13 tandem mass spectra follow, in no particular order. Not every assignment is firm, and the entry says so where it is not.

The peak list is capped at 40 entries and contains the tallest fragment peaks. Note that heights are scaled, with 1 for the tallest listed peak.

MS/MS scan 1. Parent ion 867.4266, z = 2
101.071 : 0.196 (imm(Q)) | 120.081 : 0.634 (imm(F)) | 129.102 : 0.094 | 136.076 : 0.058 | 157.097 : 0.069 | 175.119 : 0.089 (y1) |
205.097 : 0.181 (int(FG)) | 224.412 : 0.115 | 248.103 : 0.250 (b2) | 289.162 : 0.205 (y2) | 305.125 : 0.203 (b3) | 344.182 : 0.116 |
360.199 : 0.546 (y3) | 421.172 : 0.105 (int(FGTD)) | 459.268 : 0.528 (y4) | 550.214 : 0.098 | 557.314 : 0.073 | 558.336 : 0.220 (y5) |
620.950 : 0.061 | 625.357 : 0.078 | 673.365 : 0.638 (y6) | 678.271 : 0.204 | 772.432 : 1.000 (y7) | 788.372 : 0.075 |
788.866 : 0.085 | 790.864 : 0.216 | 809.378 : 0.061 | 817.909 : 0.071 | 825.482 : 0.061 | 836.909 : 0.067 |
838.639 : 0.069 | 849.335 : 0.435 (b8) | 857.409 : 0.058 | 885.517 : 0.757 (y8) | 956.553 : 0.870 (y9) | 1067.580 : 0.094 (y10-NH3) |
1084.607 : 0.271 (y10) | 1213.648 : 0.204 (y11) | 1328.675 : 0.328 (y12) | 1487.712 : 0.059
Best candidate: [Carbamyl]-GFGTDEQAIVDVVANR [high, 99%]
PTMs: carbamylation on the N-terminus | Bond coverage: 14 of 15

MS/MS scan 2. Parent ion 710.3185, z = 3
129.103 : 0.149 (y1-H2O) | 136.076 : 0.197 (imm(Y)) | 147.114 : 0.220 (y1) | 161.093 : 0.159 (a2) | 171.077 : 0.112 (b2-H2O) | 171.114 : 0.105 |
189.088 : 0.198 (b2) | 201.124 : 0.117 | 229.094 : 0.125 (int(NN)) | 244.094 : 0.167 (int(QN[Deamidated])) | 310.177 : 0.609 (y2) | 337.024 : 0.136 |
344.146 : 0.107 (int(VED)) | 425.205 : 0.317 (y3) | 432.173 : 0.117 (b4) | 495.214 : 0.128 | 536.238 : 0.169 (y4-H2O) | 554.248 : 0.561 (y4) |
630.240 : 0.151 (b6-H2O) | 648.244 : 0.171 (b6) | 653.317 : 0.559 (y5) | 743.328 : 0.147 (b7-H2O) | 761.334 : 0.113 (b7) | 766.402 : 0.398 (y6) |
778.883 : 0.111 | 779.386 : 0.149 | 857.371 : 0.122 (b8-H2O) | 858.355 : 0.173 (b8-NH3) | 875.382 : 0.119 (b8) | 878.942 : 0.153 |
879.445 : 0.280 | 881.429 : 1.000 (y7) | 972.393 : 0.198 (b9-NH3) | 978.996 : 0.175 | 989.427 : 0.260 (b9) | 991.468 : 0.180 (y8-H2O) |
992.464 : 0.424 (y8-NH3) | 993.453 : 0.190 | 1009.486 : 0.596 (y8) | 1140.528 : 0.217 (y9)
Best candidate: TSQN[Deamidated]SELNNMQDLVEDYK [medium, 70%]; or TSQ[Deamidated]NSELNNMQDLVEDYK [very low, 30%]
The site of the modification is ambiguous.

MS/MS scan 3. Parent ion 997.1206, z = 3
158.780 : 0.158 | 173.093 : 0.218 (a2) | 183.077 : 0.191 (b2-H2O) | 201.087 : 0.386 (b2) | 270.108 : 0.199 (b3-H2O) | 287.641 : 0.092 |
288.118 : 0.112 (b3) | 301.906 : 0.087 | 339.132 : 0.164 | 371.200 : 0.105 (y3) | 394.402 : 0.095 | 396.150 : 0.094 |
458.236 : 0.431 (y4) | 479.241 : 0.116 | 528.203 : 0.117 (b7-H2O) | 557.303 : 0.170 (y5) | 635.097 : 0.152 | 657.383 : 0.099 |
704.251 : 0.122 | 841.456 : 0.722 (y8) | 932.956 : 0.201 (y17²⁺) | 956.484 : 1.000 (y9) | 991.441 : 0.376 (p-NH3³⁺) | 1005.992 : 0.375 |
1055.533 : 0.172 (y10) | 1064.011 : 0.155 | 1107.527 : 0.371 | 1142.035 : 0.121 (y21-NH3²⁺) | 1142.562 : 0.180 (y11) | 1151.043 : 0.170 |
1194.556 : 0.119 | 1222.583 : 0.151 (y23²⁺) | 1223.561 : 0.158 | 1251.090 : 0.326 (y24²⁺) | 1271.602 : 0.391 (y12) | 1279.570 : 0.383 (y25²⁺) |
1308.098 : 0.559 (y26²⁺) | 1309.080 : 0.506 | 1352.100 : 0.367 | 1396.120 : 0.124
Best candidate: EASSGGGGSSSNFHIN[Deamidated]VEESVDGQVVSSHK [medium, 65%]; or EASSGGGGSSSN[Deamidated]FHINVEESVDGQVVSSHK [very low, 30%]
The site of the modification is ambiguous.

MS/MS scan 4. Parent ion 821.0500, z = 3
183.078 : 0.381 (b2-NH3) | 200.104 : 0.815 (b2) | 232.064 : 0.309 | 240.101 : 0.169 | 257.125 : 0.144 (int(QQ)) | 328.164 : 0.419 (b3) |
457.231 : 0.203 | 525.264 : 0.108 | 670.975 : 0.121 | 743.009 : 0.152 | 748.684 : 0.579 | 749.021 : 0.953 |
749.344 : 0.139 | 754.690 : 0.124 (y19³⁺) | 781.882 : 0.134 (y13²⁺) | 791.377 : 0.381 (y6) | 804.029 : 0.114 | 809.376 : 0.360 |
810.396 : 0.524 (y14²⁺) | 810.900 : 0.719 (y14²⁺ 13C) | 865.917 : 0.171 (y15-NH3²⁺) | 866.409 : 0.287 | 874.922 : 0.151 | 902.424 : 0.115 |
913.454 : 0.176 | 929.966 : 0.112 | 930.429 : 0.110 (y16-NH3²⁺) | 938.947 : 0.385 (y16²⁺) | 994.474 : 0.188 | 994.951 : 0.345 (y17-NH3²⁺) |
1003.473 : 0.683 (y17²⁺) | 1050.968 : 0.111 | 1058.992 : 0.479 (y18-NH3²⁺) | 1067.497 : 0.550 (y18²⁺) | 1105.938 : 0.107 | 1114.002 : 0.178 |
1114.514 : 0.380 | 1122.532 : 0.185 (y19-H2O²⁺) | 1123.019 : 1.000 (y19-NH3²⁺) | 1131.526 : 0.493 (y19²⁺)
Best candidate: AQQQEEQGSVNDVKEEEKEEK [fairly high, 90%]
PTMs: none | Bond coverage: 7 of 20

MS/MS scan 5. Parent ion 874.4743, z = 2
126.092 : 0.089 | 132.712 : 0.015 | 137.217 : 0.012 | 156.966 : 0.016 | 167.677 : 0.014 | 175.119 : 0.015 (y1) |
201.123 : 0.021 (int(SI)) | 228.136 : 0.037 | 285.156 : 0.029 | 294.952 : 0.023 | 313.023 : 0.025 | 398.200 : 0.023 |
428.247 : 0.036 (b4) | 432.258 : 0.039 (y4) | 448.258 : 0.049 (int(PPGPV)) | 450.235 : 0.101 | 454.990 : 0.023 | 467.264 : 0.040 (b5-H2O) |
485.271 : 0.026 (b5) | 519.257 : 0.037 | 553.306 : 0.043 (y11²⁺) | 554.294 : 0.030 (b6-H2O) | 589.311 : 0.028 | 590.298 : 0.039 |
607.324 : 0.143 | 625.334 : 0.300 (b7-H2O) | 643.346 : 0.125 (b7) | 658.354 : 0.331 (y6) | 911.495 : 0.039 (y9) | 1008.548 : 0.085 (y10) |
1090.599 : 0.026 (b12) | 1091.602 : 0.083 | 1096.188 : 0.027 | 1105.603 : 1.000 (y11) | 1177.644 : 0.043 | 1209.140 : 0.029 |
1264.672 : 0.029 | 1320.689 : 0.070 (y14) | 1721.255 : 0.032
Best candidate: [Acetyl]-SLGKGSAPPGPVPEGSIR [fairly high, 90%]
PTMs: acetylation on the N-terminus | Bond coverage: 8 of 17

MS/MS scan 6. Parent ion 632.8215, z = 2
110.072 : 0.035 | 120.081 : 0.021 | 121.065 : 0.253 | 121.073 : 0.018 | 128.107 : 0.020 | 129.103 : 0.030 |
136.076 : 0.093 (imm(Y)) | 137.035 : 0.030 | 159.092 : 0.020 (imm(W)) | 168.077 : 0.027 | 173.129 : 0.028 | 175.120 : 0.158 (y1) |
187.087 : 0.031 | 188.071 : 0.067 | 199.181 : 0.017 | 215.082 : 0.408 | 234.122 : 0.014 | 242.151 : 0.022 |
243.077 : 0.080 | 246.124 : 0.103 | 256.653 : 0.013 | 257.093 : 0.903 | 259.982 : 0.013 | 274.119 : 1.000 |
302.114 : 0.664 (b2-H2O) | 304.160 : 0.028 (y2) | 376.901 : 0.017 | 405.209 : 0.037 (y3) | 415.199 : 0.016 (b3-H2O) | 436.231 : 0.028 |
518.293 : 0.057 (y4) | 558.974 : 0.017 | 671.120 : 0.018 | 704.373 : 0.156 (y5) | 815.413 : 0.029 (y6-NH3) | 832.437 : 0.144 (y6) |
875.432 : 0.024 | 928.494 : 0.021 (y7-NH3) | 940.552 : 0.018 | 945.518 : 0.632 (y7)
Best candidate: [Acetyl]-NYLQWLTER [high, 99%]
PTMs: acetylation on the N-terminus | Bond coverage: 7 of 8

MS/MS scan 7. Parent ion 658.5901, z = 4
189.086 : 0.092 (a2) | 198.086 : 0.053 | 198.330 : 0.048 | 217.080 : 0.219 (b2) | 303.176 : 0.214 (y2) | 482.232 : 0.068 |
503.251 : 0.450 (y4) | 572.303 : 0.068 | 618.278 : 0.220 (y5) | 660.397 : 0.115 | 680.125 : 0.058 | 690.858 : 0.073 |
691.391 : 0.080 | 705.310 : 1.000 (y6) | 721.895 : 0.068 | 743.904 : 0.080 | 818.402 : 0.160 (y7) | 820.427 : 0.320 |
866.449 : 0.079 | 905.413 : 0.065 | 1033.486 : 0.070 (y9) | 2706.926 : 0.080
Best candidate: SEIDNVKKQISNLQQSISDAEQR with an M+1 precursor [fairly high, 85%]
PTMs: none | Bond coverage: 7 of 22

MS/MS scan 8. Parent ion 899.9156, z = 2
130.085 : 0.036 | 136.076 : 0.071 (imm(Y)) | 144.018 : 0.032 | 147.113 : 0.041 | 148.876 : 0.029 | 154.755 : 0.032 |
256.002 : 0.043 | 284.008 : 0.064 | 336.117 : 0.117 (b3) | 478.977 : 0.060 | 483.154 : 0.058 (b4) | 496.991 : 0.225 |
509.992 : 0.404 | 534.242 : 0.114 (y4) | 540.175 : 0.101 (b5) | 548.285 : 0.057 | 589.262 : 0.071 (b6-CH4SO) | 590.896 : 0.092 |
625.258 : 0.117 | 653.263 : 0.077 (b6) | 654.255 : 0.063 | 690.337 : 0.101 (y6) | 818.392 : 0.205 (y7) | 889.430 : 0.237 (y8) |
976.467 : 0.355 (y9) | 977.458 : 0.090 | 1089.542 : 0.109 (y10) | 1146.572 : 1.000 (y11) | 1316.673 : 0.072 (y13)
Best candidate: DGYM[Oxidation]GIGLSAQGVNMNR [high, 99%]
PTMs: oxidation on M4 | Bond coverage: 10 of 16

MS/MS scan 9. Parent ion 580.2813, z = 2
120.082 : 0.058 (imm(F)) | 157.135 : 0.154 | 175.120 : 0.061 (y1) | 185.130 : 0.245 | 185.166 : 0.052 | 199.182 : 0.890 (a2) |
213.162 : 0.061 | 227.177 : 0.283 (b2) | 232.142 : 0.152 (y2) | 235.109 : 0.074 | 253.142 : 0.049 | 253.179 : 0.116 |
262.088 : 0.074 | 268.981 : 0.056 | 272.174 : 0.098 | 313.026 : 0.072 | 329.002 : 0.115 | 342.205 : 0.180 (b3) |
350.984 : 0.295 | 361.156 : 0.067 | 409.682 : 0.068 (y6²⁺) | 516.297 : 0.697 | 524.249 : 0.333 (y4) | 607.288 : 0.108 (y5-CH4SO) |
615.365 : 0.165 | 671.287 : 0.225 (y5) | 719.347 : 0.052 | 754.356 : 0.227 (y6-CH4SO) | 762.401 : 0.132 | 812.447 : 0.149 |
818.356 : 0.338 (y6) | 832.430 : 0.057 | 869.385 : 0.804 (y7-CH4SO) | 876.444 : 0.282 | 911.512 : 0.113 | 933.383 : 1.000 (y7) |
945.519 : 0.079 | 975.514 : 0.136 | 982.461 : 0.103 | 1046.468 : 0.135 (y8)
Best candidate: LLDFM[Oxidation]YEGR [high, 99%]
PTMs: oxidation on M5 | Bond coverage: 7 of 8

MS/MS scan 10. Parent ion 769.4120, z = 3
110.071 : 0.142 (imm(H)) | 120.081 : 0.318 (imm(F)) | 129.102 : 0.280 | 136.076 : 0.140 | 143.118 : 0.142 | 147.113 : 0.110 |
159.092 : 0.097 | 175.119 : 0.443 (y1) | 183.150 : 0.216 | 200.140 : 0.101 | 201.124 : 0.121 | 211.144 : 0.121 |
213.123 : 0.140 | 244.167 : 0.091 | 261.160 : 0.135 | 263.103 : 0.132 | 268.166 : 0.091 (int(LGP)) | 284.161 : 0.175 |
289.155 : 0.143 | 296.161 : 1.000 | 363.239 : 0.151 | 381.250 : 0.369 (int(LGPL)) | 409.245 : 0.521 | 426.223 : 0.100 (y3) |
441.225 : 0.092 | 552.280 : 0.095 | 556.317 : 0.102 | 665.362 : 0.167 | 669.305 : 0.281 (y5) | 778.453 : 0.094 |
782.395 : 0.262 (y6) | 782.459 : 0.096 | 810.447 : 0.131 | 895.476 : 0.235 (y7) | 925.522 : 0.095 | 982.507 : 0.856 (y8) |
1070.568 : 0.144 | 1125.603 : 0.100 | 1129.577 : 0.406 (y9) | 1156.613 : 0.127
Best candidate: QQAAELRLGPLFSLLNENHR [fairly high, 90%]
PTMs: none | Bond coverage: 7 of 19

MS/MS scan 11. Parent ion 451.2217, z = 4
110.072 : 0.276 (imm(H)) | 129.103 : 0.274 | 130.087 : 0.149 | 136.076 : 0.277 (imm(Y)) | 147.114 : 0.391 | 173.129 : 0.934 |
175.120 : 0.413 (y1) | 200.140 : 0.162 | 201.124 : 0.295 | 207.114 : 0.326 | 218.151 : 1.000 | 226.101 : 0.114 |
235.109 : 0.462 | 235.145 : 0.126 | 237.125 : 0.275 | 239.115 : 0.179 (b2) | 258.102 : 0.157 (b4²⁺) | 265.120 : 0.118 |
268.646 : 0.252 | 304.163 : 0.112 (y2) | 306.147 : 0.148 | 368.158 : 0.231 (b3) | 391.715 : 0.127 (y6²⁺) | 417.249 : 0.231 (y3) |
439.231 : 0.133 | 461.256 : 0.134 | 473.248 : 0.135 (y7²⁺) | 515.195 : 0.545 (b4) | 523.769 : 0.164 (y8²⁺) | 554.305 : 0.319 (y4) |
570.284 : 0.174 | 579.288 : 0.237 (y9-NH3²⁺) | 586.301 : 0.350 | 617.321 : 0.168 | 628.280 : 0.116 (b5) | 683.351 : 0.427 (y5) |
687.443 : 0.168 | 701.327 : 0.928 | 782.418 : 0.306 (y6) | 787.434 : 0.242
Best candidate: HTEM[Oxidation]IQTYVEHIER [high, 99%]
PTMs: oxidation on M4 | Bond coverage: 12 of 13

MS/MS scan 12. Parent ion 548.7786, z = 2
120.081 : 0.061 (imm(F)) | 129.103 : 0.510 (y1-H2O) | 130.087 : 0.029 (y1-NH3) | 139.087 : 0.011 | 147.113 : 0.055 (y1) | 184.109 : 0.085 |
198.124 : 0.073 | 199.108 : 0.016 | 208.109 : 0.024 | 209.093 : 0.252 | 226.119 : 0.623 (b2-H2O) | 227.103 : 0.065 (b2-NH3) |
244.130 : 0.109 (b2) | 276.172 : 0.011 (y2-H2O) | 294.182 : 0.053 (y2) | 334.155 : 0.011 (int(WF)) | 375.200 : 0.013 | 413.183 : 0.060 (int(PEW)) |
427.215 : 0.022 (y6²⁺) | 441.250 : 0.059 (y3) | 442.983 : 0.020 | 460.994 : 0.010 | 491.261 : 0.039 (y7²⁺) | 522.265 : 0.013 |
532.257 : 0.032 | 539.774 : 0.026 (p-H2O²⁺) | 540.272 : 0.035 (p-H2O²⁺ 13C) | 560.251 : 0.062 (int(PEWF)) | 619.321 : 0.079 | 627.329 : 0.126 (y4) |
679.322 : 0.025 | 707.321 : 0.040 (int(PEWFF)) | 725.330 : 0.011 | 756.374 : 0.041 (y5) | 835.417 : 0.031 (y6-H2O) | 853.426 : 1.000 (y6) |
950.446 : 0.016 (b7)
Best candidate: N[Deamidated]KPEWFFK [high, 99%]
PTMs: deamidation on N1 | Bond coverage: 7 of 7

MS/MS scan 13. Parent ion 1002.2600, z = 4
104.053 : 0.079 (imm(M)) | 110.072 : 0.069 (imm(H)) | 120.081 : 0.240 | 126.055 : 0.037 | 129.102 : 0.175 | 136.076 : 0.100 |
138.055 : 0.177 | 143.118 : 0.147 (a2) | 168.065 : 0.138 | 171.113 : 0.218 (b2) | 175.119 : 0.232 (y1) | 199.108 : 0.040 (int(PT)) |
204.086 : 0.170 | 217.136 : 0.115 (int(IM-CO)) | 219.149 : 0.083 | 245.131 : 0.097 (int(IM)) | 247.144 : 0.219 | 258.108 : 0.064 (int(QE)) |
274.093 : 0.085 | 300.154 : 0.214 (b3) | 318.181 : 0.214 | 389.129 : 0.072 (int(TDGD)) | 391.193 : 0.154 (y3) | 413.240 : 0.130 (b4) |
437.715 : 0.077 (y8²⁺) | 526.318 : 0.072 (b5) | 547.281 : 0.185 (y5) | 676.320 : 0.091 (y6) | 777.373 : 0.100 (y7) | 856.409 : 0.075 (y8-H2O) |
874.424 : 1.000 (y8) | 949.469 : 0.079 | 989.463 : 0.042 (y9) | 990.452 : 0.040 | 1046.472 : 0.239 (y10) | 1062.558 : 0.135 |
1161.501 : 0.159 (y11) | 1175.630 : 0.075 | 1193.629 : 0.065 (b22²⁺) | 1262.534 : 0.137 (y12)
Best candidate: GIEILNQVQESLPELSNHASILIMLTDGDPTEGVTDR with an M+1 precursor [fairly high, 90%]
PTMs: none | Bond coverage: 15 of 36

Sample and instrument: Sample species: Homo sapiens. Digestion was done with trypsin. Method used for fragmentation: HCD.